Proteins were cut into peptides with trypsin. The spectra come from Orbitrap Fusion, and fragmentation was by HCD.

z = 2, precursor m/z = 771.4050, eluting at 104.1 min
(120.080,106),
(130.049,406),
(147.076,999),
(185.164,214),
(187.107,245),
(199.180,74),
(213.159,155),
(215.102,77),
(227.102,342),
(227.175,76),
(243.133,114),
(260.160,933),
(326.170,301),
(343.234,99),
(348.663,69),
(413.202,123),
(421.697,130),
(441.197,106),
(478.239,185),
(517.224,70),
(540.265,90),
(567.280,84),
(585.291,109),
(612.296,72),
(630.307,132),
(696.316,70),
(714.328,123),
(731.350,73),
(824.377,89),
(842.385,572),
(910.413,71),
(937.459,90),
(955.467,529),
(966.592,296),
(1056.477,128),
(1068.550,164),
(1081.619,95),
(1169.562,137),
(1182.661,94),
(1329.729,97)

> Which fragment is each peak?
* 147.076 = y(1) +Q
* 260.160 = y(2) +L
* 215.102 = b(2) +DV
* 441.197 = b(4) +PE
* 540.265 = b(5) +V
* 1056.477 = b(10)
* 1169.562 = b(11) +I
* 130.049 = y(1)-NH3
* 243.133 = y(2)-NH3
* 910.413 = b(9)-H2O
* 187.107 = a(2)
* 413.202 = a(4)
* 199.180 = II-CO internal
* 227.102 = PE internal
* 227.175 = II internal
* 326.170 = VPE internal

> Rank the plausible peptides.
DVPEVSATEQIILQ
Est. probability: 99%

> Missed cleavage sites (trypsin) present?
Missed cleavages: none.

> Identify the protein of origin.
DEAD-box ATP-dependent RNA helicase 35 (RH35, Q9LU46), residues 64 to 77.

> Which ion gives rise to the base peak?
The peak at m/z 147.076 is y(1): the last residue (Q), charge 1+.

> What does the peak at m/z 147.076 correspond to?
The identity of the m/z 147.076 peak is y(1): the last residue (Q), charge 1+.